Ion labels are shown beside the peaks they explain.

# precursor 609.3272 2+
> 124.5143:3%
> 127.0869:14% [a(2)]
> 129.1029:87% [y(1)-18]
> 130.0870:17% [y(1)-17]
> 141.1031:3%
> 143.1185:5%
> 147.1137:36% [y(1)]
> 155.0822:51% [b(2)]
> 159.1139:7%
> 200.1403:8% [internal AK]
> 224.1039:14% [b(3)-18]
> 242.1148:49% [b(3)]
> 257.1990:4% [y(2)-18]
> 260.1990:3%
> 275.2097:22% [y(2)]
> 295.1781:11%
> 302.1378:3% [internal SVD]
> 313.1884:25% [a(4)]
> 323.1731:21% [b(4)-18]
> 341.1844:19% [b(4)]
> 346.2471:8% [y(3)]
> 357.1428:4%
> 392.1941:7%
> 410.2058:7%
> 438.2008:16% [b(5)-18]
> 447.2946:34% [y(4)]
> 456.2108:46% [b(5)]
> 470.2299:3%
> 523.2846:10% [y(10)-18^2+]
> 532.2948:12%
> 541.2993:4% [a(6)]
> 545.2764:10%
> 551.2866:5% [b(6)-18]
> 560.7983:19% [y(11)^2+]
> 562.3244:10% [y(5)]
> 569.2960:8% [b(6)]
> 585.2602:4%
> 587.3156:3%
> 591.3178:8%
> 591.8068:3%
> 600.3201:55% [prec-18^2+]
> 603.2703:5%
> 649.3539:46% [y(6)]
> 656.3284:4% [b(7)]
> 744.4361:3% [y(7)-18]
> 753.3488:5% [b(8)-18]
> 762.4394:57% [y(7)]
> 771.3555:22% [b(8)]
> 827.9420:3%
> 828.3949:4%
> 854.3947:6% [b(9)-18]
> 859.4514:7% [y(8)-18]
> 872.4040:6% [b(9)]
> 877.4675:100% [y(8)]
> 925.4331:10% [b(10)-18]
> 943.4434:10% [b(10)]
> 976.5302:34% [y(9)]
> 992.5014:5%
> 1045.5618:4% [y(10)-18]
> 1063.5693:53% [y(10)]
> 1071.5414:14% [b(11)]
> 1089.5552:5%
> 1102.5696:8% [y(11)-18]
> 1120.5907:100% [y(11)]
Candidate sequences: {"PGSVDLSDTAKK": "99%"}
Modifications: none; Chemical formula: C51H88N14O20; Calculated mass: 1216.6299 Da; Explained intensity: 90%; Backbone bonds with an ion: 11 of 11; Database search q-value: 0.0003; Termini: one end was not made by the enzyme; Order not shown by the fragments: none

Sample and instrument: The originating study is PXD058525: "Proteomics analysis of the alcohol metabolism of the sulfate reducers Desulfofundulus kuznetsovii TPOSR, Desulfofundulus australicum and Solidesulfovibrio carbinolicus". Experimental condition: material: cells; genotype: wild type; treatment: electron donor: methanol; dose: 20 mM; medium: sulfate basal medium with cobalt and vitamin B12; time: mid-exponential phase. Digestion was done with trypsin. Instrument = Orbitrap Exploris 480; fragmentation = HCD.